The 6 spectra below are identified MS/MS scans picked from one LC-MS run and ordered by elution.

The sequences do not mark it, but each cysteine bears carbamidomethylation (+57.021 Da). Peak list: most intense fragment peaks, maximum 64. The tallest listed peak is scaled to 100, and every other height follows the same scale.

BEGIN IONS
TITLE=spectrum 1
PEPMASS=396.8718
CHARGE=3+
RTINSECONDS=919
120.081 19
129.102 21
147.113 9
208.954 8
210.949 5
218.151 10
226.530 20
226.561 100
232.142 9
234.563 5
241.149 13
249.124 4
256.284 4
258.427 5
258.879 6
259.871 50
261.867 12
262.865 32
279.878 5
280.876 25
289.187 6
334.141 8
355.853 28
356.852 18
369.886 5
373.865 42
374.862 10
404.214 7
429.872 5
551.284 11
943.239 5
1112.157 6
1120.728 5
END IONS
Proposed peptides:
* KHGSVEFDAAK (highly likely, 90%)
Order taken from the database: K1-E6
Annotation:
- imm F, 120.081
- y1-H2O, 129.102
- y1, 147.113
- y2, 218.151
- y3, 289.187
- y4, 404.214
- y5, 551.284

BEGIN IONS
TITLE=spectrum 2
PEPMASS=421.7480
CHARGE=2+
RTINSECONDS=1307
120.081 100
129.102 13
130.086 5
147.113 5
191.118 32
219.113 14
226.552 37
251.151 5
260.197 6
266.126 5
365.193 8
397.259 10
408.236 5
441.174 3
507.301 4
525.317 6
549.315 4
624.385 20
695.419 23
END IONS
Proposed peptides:
* FAVQHLK (almost certain, 99%)
Order taken from the database: none
Annotation:
- imm F, 120.081
- y1-H2O, 129.102
- y1-NH3, 130.086
- y1, 147.113
- a2, 191.118
- b2, 219.113
- internal-HL, 251.151
- y2, 260.197
- internal-QH, 266.126
- internal-VQH, 365.193
- y3, 397.259
- y4-H2O, 507.301
- y4, 525.317
- y5, 624.385
- y6, 695.419

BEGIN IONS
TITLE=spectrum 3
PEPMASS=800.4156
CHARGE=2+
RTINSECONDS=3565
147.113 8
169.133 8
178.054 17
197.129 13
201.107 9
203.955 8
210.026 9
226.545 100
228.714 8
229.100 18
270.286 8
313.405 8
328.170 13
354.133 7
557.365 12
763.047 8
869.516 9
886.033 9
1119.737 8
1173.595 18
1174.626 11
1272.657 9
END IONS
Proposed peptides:
* VPMVGCSPTNPLVTK (highly likely, 90%)
Order taken from the database: V1-P2, G5-S7, P8-N10, P11-T14
Annotation:
- y1, 147.113
- a2, 169.133
- b2, 197.129
- b3, 328.170
- y5, 557.365
- y8, 869.516
- y11, 1173.595
- y12, 1272.657

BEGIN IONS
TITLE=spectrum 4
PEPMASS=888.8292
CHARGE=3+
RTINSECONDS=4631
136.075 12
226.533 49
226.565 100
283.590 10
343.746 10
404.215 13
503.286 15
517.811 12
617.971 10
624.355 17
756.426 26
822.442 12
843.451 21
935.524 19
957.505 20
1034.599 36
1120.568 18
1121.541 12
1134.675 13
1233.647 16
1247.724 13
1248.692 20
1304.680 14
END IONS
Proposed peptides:
* VIVQHSGTLVVNIALYNSGPVVEGAK (highly likely, 90%)
Order taken from the database: V1-T8, V11-N12, G19-V21, E23-K26
Annotation:
- imm Y, 136.075
- y4, 404.215
- y5, 503.286
- b10 2+, 517.811
- b12 2+, 624.355
- y8, 756.426
- b8, 822.442
- y9, 843.451
- b9, 935.524
- y10, 957.505
- b10, 1034.599
- y11, 1120.568
- y12, 1233.647
- b12, 1247.724
- y13, 1304.680

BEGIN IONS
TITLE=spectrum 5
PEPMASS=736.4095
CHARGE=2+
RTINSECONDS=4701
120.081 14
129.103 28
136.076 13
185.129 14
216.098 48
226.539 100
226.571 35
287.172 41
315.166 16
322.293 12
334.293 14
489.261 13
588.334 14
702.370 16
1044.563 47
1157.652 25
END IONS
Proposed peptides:
* TGGVLGSVVNVINDK (highly likely, 90%)
Order taken from the database: T1-G3, G6-V9, I12-K15
Annotation:
- y1-H2O, 129.103
- b3, 216.098
- a4, 287.172
- b4, 315.166
- y4, 489.261
- y5, 588.334
- y6, 702.370
- y10, 1044.563
- y11, 1157.652

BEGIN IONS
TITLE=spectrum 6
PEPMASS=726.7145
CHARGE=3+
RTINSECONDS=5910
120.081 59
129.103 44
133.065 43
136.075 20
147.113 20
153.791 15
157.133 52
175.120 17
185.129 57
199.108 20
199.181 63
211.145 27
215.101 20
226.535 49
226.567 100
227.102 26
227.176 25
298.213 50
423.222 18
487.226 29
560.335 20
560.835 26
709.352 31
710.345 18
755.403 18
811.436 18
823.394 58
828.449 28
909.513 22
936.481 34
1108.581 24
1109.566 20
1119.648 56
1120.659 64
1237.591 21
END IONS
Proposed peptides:
* IISDSAGLAIETALNYEELR (highly likely, 90%)
Order taken from the database: S3-A9, I10-A13, Y16-L19
Annotation:
- imm Y, 136.075
- y1, 175.120
- a2, 199.181
- b2, 227.176
- internal-LAI, 298.213
- y5, 709.352
- y6, 823.394
- b9, 828.449
- y7, 936.481

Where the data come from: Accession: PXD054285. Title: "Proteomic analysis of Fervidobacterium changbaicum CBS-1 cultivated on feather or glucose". The sample analysed here came from Fervidobacterium changbaicum. Recorded for this sample: strain: CBS-1; genome: CP026721. Digested with trypsin. The instrument in this experiment was Orbitrap Exploris 480.